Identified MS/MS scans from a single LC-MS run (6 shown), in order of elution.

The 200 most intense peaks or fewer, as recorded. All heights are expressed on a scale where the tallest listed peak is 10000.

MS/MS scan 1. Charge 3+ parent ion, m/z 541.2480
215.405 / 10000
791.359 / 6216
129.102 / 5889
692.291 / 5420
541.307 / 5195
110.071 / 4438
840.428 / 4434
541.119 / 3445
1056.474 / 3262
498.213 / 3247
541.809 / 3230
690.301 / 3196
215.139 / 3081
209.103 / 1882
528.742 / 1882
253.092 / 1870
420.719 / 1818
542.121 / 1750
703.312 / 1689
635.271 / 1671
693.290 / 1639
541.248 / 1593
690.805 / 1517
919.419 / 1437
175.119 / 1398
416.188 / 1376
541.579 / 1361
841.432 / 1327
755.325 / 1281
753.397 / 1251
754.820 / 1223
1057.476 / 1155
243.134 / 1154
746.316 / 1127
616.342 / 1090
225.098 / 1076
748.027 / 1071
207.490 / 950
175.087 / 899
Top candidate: IEDHAHQVGHC(cam)YR
Confidence: confident, 99%
Alternative assignments: nothing close
Precursor mass error: +0.4 ppm
Share of listed intensity explained: 57%
Order not shown by the fragments: D3-A5, C11-Y12
Assignments: 791.359 y6, 692.291 y5, 110.071 imm. H, 1056.474 y8, 498.213 y3, 690.301 y11(2+), 215.139 a2, 209.103 internal HA, 528.742 y8(2+), 253.092 internal DH, 703.312 b6, 635.271 y4, 693.290 y5+i, 541.248 parent(3+), 690.805 y11(2+)+i, 919.419 y7, 175.119 y1, 416.188 b7(2+), 541.579 parent(3+)+i, 755.325 y12(2+)+i, 754.820 y12(2+), 1057.476 y8+i, 243.134 b2, 746.316 y12-NH3(2+), 225.098 internal DH-CO

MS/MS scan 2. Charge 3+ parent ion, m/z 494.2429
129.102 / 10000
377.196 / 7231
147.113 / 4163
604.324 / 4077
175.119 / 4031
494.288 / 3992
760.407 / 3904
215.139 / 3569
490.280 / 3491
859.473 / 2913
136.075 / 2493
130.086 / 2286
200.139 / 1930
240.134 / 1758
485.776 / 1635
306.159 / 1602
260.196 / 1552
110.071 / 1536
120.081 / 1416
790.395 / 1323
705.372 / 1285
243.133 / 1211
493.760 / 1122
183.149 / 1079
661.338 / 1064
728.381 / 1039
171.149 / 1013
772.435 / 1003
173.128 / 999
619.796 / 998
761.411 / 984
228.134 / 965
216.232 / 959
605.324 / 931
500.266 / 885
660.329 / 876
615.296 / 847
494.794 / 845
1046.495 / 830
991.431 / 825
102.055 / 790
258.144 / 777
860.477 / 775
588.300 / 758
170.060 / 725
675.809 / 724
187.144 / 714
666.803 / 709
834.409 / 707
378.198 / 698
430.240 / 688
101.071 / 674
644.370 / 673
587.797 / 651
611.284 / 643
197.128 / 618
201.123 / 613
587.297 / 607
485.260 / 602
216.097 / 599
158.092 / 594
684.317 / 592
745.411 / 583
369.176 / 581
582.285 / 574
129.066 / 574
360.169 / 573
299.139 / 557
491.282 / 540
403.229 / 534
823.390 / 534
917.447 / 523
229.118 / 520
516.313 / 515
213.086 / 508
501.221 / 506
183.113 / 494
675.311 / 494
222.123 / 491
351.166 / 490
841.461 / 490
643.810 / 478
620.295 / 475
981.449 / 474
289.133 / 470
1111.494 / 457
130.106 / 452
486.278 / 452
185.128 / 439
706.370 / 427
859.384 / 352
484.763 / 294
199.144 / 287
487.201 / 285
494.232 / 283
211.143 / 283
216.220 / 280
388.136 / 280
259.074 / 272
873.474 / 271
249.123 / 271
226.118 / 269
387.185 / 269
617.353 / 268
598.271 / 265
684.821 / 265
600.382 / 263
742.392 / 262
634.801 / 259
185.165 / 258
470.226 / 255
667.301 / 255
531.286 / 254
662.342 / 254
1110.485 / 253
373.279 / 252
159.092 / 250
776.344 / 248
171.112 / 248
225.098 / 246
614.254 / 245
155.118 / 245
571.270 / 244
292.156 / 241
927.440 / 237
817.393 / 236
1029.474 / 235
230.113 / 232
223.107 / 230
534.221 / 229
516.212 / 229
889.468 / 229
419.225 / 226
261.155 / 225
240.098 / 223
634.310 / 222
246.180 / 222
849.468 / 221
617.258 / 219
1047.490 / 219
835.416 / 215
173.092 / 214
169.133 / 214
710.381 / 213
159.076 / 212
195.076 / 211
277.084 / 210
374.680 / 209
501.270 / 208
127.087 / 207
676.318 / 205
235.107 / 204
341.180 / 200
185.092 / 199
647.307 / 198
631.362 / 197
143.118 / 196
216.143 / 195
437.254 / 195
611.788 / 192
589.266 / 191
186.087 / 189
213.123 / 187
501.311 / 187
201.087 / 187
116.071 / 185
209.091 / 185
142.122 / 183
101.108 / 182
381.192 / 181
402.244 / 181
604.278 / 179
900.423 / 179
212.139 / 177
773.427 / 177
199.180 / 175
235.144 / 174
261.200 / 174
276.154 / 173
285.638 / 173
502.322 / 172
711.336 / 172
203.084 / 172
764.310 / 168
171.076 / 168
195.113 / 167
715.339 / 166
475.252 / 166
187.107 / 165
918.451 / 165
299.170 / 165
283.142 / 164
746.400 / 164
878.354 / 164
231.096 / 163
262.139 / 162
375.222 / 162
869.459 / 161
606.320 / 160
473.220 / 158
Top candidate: LEKEM(ox)ETNIAMR
Confidence: confident, 99%
Alternative assignments: nothing close
Precursor mass error: +0.5 ppm
Share of listed intensity explained: 34%
Order not shown by the fragments: none
Assignments: 377.196 y3, 604.324 y5, 175.119 y1, 215.139 a2, 490.280 y4, 306.159 y2, 705.372 y6, 243.133 b2, 619.796 y10(2+), 605.324 y5+i, 500.266 b4, 1046.495 y9-CH4SO, 991.431 b8, 102.055 imm. E, 588.300 y10-CH4SO(2+)+i, 675.809 y11-NH3(2+), 834.409 y7, 378.198 y3+i, 587.797 y10-CH4SO(2+), 611.284 y10-NH3(2+), 587.297 y5-NH3, 158.092 y1-NH3, 684.317 y11(2+), 369.176 internal EKE-H2O, 360.169 y3-NH3, 491.282 y4+i, 917.447 y8-CH4SO, 675.311 y11-H2O(2+), 620.295 y10(2+)+i, 981.449 y8, 289.133 y2-NH3, 706.370 y6+i, 859.384 b7-H2O, 387.185 internal EKE, 684.821 y11(2+)+i, 1110.485 y9, 776.344 b6, 927.440 b8-CH4SO, 817.393 y7-NH3, 534.221 internal EKEM(ox), 1047.490 y9-CH4SO+i, 835.416 y7+i, 501.270 b4+i, 647.307 b5, 216.143 a2+i, 611.788 y10-NH3(2+)+i, 101.108 imm. K, 918.451 y8-CH4SO+i, 299.170 internal NIA

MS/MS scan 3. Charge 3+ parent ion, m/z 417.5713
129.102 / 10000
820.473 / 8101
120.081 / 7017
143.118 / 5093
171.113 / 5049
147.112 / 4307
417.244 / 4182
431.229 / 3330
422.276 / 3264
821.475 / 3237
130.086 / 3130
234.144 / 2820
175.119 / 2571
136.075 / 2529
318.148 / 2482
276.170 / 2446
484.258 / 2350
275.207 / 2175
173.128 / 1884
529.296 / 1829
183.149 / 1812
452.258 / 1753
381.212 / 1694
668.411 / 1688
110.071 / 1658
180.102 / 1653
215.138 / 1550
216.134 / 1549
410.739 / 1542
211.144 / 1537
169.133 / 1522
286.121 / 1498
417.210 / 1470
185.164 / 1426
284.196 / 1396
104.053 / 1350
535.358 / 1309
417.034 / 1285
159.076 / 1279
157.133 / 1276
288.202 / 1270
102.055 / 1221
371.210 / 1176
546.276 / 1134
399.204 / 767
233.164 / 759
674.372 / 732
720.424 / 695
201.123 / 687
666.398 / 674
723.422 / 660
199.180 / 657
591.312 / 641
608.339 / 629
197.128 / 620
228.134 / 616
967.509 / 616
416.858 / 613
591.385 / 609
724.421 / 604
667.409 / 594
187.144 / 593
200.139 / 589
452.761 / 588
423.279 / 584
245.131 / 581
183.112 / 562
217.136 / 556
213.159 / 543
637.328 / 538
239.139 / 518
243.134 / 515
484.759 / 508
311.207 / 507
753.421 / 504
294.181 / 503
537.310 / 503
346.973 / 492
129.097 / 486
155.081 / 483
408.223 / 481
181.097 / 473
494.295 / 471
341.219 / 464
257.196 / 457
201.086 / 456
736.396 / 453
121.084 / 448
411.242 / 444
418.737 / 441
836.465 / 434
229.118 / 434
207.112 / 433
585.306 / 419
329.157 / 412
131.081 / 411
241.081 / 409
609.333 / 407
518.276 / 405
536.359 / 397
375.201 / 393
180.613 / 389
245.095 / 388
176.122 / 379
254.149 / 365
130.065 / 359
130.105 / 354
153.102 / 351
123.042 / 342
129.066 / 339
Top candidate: IGIM(ox)PGMIFKK
Confidence: confident, 99%
Alternative assignments: nothing close
Precursor mass error: -0.5 ppm
Share of listed intensity explained: 56%
Order not shown by the fragments: I1-G2
Assignments: 129.102 y1-H2O, 820.473 y7, 120.081 imm. F, 143.118 a2, 171.113 b2, 147.112 y1, 431.229 b4, 422.276 y3, 821.475 y7+i, 130.086 y1-NH3, 318.148 internal GIM(ox), 276.170 internal FK, 484.258 y8(2+), 275.207 y2, 452.258 y8-CH4SO(2+), 410.739 y7(2+), 286.121 internal PGM, 284.196 b3, 104.053 imm. M, 535.358 y4, 546.276 internal PGMIF, 399.204 internal PGMI, 674.372 internal PGMIFK, 666.398 y5, 723.422 y6, 967.509 y8, 724.421 y6+i, 452.761 y8-CH4SO(2+)+i, 423.279 y3+i, 245.131 internal MI, 217.136 internal MI-CO, 484.759 y8(2+)+i, 155.081 internal PG, 257.196 y2-H2O, 121.084 imm. F+i, 411.242 y7(2+)+i, 585.306 b6, 536.359 y4+i, 245.095 internal M(ox)P, 130.105 y1-H2O+i, 153.102 b2-H2O

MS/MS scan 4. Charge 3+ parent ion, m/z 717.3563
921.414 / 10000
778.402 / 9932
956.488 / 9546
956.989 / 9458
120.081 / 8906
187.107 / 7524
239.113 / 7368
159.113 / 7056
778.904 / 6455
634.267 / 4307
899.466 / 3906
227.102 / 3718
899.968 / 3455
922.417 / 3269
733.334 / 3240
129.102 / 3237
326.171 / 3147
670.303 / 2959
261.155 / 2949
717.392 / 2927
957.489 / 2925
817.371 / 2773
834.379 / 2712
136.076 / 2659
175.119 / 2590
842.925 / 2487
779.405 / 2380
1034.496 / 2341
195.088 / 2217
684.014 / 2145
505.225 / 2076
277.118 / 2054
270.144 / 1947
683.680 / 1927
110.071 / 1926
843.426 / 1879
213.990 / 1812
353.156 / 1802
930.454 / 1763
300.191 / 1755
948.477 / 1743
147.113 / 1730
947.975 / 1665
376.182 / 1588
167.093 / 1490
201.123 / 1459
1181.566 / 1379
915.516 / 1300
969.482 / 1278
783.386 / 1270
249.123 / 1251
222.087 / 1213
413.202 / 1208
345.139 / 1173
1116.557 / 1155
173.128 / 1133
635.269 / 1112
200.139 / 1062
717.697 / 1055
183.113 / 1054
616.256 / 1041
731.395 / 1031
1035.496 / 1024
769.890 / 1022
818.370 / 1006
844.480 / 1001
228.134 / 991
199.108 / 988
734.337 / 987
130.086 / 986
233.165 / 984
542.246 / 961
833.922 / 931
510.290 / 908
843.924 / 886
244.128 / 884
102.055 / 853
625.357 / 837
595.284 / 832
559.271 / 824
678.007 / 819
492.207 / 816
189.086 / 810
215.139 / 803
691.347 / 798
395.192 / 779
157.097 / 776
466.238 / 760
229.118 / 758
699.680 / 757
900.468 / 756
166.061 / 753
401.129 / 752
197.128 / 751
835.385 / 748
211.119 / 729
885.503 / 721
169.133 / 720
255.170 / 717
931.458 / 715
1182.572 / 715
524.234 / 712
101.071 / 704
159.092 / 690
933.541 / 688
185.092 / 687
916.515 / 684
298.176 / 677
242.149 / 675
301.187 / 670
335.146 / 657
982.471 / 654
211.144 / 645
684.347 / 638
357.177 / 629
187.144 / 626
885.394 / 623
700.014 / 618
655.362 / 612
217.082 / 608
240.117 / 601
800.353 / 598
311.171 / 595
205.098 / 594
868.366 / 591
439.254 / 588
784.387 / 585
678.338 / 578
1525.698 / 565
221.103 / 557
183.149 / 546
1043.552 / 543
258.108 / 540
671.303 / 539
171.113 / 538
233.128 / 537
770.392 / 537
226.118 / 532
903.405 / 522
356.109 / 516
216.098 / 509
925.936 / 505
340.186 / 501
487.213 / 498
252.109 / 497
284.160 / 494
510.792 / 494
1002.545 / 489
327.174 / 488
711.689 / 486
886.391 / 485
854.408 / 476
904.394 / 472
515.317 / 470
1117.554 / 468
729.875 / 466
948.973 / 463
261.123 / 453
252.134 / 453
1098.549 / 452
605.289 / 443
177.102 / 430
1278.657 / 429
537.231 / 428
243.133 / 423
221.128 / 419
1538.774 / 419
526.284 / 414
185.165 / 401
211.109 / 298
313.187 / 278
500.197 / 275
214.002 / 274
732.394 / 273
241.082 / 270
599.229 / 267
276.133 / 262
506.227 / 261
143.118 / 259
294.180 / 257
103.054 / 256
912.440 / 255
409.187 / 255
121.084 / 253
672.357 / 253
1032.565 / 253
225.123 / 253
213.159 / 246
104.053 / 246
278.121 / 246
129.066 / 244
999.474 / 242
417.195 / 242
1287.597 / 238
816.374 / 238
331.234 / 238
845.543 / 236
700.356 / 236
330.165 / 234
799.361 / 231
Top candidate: SVLPEVSEQFISTVEEDNK
Confidence: confident, 99%
Alternative assignments: nothing close
Precursor mass error: +2.0 ppm
Share of listed intensity explained: 36%
Order not shown by the fragments: S1-V2, P4-E5, S7-Q9
Assignments: 921.414 y8, 120.081 imm. F, 187.107 b2, 159.113 a2, 634.267 y5, 922.417 y8+i, 733.334 y6, 129.102 y1-H2O, 326.171 internal PEV, 670.303 internal PEVSEQ, 261.155 y2, 834.379 y7, 1034.496 y9, 505.225 y4, 300.191 b3, 147.113 y1, 376.182 y3, 1181.566 y10, 969.482 b9, 413.202 internal PEVS, 345.139 internal SEQ, 1116.557 b10, 635.269 y5+i, 616.256 y5-H2O, 1035.496 y9+i, 734.337 y6+i, 130.086 y1-NH3, 542.246 internal PEVSE, 244.128 y2-NH3, 102.055 imm. E, 625.357 b6, 492.207 internal SEQF, 835.385 y7+i, 1182.572 y10+i, 101.071 imm. Q, 982.471 y17(2+), 439.254 internal VLPE, 1525.698 y13, 671.303 internal PEVSEQ+i, 903.405 y8-H2O, 925.936 y16(2+), 340.186 internal LPE, 487.213 y4-H2O, 327.174 internal PEV+i, 904.394 y8-NH3, 1117.554 b10+i, 1098.549 b10-H2O, 526.284 b5, 506.227 y4+i, 121.084 imm. F+i, 417.195 internal STVE, 816.374 y7-H2O, 330.165 internal TVE

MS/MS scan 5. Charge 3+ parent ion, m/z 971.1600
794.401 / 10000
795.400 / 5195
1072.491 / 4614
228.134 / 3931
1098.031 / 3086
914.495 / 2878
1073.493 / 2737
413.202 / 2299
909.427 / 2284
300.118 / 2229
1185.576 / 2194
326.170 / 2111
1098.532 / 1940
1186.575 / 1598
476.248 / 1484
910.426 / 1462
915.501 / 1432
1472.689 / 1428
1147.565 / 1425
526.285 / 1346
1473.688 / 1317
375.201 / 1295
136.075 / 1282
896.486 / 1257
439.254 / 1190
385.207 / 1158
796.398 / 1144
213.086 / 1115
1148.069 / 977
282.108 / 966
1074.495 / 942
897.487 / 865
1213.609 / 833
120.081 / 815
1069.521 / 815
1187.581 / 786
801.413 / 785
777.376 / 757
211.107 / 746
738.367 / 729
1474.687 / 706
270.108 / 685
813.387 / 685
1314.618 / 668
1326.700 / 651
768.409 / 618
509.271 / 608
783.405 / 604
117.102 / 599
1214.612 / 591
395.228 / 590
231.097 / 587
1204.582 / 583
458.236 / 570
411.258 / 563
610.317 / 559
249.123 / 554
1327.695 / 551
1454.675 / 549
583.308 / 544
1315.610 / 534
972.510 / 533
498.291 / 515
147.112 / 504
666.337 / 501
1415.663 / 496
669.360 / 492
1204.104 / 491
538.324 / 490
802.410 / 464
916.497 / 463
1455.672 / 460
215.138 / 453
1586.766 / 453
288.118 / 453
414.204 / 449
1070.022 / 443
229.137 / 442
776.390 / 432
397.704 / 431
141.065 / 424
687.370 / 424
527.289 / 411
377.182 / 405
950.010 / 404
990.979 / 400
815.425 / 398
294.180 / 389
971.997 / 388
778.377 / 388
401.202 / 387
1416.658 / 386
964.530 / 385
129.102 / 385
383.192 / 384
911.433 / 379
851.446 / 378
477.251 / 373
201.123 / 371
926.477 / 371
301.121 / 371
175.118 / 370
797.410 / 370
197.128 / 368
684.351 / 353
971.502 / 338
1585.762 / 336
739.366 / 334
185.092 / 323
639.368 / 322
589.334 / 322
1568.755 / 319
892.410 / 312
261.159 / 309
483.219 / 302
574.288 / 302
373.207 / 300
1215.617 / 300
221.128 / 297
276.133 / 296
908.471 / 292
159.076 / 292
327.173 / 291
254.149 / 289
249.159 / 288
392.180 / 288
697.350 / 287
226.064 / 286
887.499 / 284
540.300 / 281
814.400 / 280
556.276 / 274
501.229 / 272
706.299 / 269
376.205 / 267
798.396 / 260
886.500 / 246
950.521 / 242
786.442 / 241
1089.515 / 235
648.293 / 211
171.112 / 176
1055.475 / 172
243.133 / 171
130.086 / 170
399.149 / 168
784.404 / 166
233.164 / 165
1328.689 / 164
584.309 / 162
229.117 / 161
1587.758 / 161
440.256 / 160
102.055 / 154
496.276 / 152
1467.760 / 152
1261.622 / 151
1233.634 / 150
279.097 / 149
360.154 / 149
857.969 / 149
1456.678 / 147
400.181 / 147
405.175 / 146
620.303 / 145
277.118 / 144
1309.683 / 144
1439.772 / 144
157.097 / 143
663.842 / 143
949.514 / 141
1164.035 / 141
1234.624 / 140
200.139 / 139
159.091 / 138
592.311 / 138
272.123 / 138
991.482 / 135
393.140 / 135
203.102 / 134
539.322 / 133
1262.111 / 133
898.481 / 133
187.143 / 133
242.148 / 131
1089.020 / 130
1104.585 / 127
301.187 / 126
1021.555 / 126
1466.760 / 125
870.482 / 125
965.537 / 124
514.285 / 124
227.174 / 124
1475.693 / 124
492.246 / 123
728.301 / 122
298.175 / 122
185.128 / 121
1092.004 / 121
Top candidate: VQFTPDLLPSDIIGTEIYDPSTNTFK
Confidence: confident, 99%
Alternative assignments: nothing close
Precursor mass error: +1.5 ppm
Share of listed intensity explained: 75%
Order not shown by the fragments: V1-Q2, P5-L7, P9-D11
Assignments: 794.401 y7, 795.400 y7+i, 1072.491 y9, 228.134 b2, 914.495 b8, 1073.493 y9+i, 413.202 internal LPSD, 909.427 y8, 300.118 internal PSD, 1185.576 y10, 326.170 internal PDL, 1186.575 y10+i, 476.248 b4, 910.426 y8+i, 915.501 b8+i, 1472.689 y13, 526.285 internal PSDII, 1473.688 y13+i, 375.201 b3, 136.075 imm. Y, 896.486 b8-H2O, 439.254 internal PDLL, 796.398 y7+2i, 213.086 internal PD, 282.108 internal PSD-H2O, 1074.495 y9+2i, 897.487 b8-H2O+i, 1213.609 b11, 120.081 imm. F, 1187.581 y10+2i, 801.413 b7, 777.376 y7-NH3, 211.107 b2-NH3, 1474.687 y13+2i, 270.108 internal GTE-H2O, 1314.618 y11, 1326.700 b12, 509.271 y4, 783.405 b7-H2O, 1214.612 b11+i, 395.228 y3, 231.097 internal TE, 458.236 b4-H2O, 411.258 internal LLPS, 610.317 y5, 249.123 internal FT, 1327.695 b12+i, 1454.675 y13-H2O, 583.308 internal PSDIIG, 1315.610 y11+i, 147.112 y1, 1415.663 y12, 802.410 b7+i, 916.497 b8+2i, 1455.672 y13-H2O+i, 215.138 internal EI-CO, 1586.766 y14+i, 288.118 internal GTE, 414.204 internal LPSD+i, 229.137 b2+i, 776.390 y7-H2O, 397.704 y7(2+), 141.065 internal GT-H2O, 527.289 internal PSDII+i, 377.182 internal QFT, 990.979 y18-NH3(2+), 294.180 y2, 778.377 y7-NH3+i, 401.202 internal IGTE, 1416.658 y12+i, 129.102 y1-H2O, 911.433 y8+2i, 477.251 b4+i, 201.123 internal DL-CO, 301.121 internal PSD+i, 1585.762 y14, 185.092 internal PS, 1568.755 y14-NH3, 892.410 y8-NH3, 1215.617 b11+2i, 221.128 internal FT-CO, 276.133 internal QF, 159.076 internal GT, 327.173 internal PDL+i, 392.180 internal IYD, 697.350 y6, 556.276 b5-NH3, 501.229 internal PSTNT, 376.205 b3+i, 886.500 a8, 648.293 internal PSTNTF, 171.112 internal IG, 243.133 internal EI, 130.086 y1-NH3, 784.404 b7-H2O+i, 1328.689 b12+2i, 584.309 internal PSDIIG+i, 229.117 internal DL, 1587.758 y14+2i, 440.256 internal PDLL+i, 102.055 imm. E, 279.097 internal YD, 1456.678 y13-H2O+2i, 400.181 internal PSTN, 1439.772 b13, 157.097 internal PS-CO, 200.139 a2, 592.311 y5-H2O, 991.482 y18-NH3(2+)+i, 203.102 internal TE-CO, 227.174 internal LL, 1475.693 y13+3i, 492.246 y4-NH3, 298.175 internal LPS

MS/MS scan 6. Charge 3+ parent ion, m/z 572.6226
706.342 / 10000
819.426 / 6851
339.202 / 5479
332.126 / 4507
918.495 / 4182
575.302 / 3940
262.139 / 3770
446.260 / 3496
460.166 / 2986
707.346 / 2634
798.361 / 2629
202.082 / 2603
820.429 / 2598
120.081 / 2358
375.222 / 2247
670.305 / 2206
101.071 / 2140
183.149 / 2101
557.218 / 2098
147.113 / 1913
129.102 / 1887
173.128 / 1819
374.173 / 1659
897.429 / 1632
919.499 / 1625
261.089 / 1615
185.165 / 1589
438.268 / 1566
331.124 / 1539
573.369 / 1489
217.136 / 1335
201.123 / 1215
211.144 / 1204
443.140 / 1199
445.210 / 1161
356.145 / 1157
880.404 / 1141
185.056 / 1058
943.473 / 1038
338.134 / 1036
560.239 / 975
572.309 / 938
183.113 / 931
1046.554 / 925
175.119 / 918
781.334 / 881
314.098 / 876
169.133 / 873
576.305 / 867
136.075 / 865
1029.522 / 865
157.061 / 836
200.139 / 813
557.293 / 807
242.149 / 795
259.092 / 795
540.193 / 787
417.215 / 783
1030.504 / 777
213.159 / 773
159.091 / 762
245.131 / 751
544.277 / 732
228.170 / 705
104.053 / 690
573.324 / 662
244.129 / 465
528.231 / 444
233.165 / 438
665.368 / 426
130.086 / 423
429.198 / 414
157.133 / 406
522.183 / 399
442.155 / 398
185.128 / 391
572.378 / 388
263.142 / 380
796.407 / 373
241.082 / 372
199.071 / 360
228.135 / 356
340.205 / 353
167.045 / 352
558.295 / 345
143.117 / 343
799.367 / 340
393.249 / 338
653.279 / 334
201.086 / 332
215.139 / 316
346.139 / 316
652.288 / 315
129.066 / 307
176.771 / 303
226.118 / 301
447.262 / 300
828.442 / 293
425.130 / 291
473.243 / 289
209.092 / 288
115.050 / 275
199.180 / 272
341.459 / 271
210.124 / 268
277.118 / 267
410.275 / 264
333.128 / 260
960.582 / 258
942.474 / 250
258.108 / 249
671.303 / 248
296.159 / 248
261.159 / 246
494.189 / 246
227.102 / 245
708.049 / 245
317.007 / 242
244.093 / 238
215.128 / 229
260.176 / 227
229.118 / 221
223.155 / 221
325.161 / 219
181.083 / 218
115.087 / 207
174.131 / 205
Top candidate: SNEEPLQVIMDAIEK
Confidence: confident, 99%
Alternative assignments: nothing close
Precursor mass error: +0.7 ppm
Share of listed intensity explained: 64%
Order not shown by the fragments: S1-N2, D11-E14
Assignments: 706.342 y6, 819.426 y7, 339.202 internal PLQ, 918.495 y8, 575.302 y5, 460.166 b4, 707.346 y6+i, 798.361 b7, 202.082 b2, 820.429 y7+i, 670.305 b6, 101.071 imm. Q, 183.149 internal PL-CO, 557.218 b5, 147.113 y1, 129.102 y1-H2O, 897.429 b8, 919.499 y8+i, 185.165 internal VI-CO, 438.268 internal PLQV, 331.124 b3, 217.136 internal IM-CO, 211.144 internal PL, 443.140 b4-NH3, 356.145 internal EEP, 880.404 b8-NH3, 185.056 b2-NH3, 338.134 internal EEP-H2O, 1046.554 y9, 781.334 b7-NH3, 314.098 b3-NH3, 576.305 y5+i, 1029.522 y9-NH3, 200.139 internal QV-CO, 557.293 y5-H2O, 242.149 internal LQ, 259.092 internal EE, 540.193 b5-NH3, 213.159 internal VI, 245.131 internal IM, 104.053 imm. M, 130.086 y1-NH3, 429.198 internal DAIE, 157.133 internal AI-CO, 442.155 b4-H2O, 185.128 internal AI, 241.082 internal EE-H2O, 228.135 internal QV, 340.205 internal PLQ+i, 558.295 y5-H2O+i, 799.367 b7+i, 653.279 b6-NH3, 652.288 b6-H2O, 209.092 internal EP-H2O, 671.303 b6+i, 227.102 internal EP, 244.093 internal NE

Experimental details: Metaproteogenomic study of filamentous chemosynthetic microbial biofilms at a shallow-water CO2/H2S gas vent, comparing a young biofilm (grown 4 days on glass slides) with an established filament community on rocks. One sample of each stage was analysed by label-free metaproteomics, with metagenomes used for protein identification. Conditions of this sample: organism: microbial mat metagenome (Epsilon- and Gammaproteobacteria); material: filamentous microbial biofilm; setting: shallow-water marine gas vent, about 3 m depth; extract: total protein, Laemmli buffer and urea, in-gel trypsin digest; method: label-free nanoLC-MS/MS, C18, Q Exactive HF, data-dependent acquisition. Protein cleavage by trypsin.